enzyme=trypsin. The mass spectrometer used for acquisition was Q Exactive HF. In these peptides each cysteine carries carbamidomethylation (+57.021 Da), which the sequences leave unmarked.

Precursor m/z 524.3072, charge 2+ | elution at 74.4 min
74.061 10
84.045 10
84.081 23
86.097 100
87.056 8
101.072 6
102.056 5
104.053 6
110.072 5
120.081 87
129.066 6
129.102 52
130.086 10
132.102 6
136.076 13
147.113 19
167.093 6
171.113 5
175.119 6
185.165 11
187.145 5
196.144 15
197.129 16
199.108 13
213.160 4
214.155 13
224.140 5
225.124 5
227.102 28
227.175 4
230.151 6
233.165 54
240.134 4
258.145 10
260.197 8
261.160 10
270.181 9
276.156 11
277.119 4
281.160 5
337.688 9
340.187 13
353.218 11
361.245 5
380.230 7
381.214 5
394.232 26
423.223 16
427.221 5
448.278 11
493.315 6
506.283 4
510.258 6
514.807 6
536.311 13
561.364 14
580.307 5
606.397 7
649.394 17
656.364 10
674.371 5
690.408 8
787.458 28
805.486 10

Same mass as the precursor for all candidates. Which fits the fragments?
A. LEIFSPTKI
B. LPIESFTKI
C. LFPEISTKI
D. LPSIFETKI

Choose C, LFPEISTKI.

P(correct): 99%
Peak labels: 74.061 -> imm(T) | 84.045 -> imm(E-H2O) | 84.081 -> imm(K-NH3) | 86.097 -> imm(L/I) | 102.056 -> imm(E) | 120.081 -> imm(F) | 132.102 -> y1 | 199.108 -> int. PE-CO | 227.102 -> int. PE | 230.151 -> int. TK | 233.165 -> a2 | 260.197 -> y2 | 261.160 -> b2 | 340.187 -> int. PEI | 361.245 -> y3 | 394.232 -> y7^2+ | 427.221 -> int. PEIS | 448.278 -> y4 | 561.364 -> y5 | 656.364 -> int. PEISTK | 690.408 -> y6 | 787.458 -> y7
Probably co-isolated: QLGVILFEK [z=2] - 147.113 -> y1 | 276.156 -> y2 | 423.223 -> y3 | 536.311 -> y4 | 649.394 -> y5 | 805.486 -> y7